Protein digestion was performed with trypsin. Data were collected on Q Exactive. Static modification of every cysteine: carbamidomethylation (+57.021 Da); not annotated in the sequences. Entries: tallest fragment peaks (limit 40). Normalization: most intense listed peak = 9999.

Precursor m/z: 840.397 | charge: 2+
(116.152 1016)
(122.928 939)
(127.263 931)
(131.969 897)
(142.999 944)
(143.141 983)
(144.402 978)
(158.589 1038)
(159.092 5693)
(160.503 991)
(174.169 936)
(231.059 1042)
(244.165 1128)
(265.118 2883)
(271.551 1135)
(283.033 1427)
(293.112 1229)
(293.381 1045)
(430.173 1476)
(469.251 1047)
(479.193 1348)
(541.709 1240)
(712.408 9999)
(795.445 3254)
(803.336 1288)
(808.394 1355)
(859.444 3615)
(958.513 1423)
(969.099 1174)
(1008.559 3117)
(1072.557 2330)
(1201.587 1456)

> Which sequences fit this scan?
EYWENVM[+15.9949]PASGRPK, probability 99%

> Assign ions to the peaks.
| m/z | ion |
|---|---|
| 712.408 | y7 |
| 159.092 | Imm-W |
| 859.444 | y8 |
| 795.445 | y8-CH4SO |
| 1008.559 | y10-CH4SO |
| 265.118 | a2 |
| 1072.557 | y10 |
| 430.173 | int. WEN |
| 1201.587 | y11 |
| 958.513 | y9 |
| 808.394 | prec-CH4SO++ |
| 479.193 | b3 |
| 803.336 | b6-H2O |
| 293.112 | b2 |
| 244.165 | y2 |
| 469.251 | int. PASGR |

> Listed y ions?
y2, y7, y8, y9, y10 and y11.

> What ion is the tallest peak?
m/z 712.408 is assigned as y7, that is, the last 7 residues (PASGRPK), charge 1+.

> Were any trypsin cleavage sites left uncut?
No site was missed.

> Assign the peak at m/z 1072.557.
The signal at m/z 1072.557 is annotated y10: the last 10 residues (NVMPASGRPK), charge 1+.